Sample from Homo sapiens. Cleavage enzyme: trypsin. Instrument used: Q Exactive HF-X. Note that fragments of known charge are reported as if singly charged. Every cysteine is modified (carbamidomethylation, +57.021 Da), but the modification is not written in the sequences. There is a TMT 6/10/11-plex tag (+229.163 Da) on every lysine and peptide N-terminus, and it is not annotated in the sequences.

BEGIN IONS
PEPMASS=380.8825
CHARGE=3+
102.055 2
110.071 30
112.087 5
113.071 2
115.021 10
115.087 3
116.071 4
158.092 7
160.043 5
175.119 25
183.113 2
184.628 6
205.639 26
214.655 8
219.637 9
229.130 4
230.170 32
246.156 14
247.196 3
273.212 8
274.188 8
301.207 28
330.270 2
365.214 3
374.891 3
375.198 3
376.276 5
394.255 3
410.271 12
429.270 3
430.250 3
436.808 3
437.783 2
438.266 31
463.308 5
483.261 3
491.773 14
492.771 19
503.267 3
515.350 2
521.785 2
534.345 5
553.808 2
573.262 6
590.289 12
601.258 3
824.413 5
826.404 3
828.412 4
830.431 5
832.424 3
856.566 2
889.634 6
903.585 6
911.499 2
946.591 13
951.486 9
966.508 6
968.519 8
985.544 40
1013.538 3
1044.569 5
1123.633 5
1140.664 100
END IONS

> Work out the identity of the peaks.
175.12 y1 +R; 246.16 y2 +A; 375.20 y3 +E; 590.29 y5 +NT; 301.21 b1 +A; 438.27 b2 +H; 219.64 b2++; 158.09 y1-NH3; 229.13 y2-NH3; 573.26 y5-NH3; 273.21 a1; 410.27 a2; 102.06 immonium E; 110.07 immonium H; 112.09 immonium R-NH3; 230.17 intact tag

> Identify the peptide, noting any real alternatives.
{"AHLNTEAR": 0.99}

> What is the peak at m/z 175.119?
The peak at m/z 175.119 is y1: the last residue (R), charge 1+.

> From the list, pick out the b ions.
b1 and b2.

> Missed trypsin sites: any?
No missed sites.